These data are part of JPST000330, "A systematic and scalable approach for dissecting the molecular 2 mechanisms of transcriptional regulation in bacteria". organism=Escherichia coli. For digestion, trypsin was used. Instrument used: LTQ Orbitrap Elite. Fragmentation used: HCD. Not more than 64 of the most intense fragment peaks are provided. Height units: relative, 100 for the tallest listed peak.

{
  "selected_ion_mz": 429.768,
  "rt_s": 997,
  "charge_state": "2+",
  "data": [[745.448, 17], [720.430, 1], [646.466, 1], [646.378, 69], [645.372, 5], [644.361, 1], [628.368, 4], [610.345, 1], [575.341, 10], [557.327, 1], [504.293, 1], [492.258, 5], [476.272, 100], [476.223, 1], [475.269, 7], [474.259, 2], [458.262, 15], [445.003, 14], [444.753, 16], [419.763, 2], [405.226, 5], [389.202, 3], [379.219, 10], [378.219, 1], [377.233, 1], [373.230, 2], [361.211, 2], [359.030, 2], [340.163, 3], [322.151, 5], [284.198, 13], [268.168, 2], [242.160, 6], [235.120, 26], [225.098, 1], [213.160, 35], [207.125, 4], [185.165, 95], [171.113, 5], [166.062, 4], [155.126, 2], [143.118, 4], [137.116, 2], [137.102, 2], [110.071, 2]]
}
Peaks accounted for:
- imm(H), 110.071
- y1-H2O, 137.116
- int(VA-CO), 143.118
- y1, 155.126
- int(VA), 171.113
- a2, 185.165
- int(PH-CO), 207.125
- b2, 213.160
- int(HS), 225.098
- int(PH), 235.120
- y2, 242.160
- int(AVP), 268.168
- b3, 284.198
- int(PHS), 322.151
- y3-H2O, 361.211
- y7++, 373.230
- y3, 379.219
- int(AVPH), 405.226
- y4-H2O, 458.262
- y4, 476.272
- y5-H2O, 557.327
- y5, 575.341
- y6-H2O, 628.368
- y6, 646.378
- y7, 745.448
Candidates, best first:
1) LVAVPHSK(+8.01) (confident)
Modified residues: a heavy SILAC label on K8
Monoisotopic mass: 857.5214 Da
Intensity explained: 85%
Cleavages seen: 7 of 7
Source protein: Inorganic pyrophosphatase (ppa, P0A7B0)
Neutral mass: 857.521 Da